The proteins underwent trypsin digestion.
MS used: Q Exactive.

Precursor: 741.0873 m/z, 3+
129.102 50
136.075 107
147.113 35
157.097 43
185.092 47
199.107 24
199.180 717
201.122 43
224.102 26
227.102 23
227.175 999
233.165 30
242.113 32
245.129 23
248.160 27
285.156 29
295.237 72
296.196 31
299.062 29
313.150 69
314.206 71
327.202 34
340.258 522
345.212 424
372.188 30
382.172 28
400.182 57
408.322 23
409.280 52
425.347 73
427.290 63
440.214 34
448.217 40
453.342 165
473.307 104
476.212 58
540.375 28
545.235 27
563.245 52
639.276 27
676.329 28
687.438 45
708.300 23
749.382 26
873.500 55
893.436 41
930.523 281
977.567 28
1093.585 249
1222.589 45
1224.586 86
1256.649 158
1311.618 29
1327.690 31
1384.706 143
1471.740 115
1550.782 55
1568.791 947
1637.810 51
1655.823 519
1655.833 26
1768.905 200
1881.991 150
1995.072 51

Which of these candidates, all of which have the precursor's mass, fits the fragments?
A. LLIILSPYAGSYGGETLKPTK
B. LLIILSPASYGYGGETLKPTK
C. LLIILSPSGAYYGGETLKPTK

C

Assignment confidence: confident
Assigned peaks: [(129.102, "y1-H2O+"), (136.075, "imm. Y"), (147.113, "y1+"), (157.097, "int. SP-CO"), (185.092, "int. SP"), (199.107, "int. PT"), (199.180, "a2+"), (201.122, "int. LS"), (224.102, "int. PSG-H2O"), (227.175, "b2+"), (242.113, "int. PSG"), (248.160, "y2+"), (296.196, "int. ILS-H2O"), (313.150, "int. PSGA"), (314.206, "int. ILS"), (327.202, "y3-H2O+"), (340.258, "b3+"), (345.212, "y3+"), (425.347, "a4+"), (427.290, "int. IILS"), (453.342, "b4+"), (473.307, "y4+"), (476.212, "int. PSGAY"), (639.276, "int. PSGAYY"), (687.438, "y6+"), (873.500, "y8+"), (930.523, "y9+"), (1093.585, "y10+"), (1256.649, "y11+"), (1327.690, "y12+"), (1384.706, "y13+"), (1471.740, "y14+"), (1550.782, "y15-H2O+"), (1568.791, "y15+"), (1637.810, "y16-H2O+"), (1655.823, "y16+"), (1768.905, "y17+"), (1881.991, "y18+"), (1995.072, "y19+")]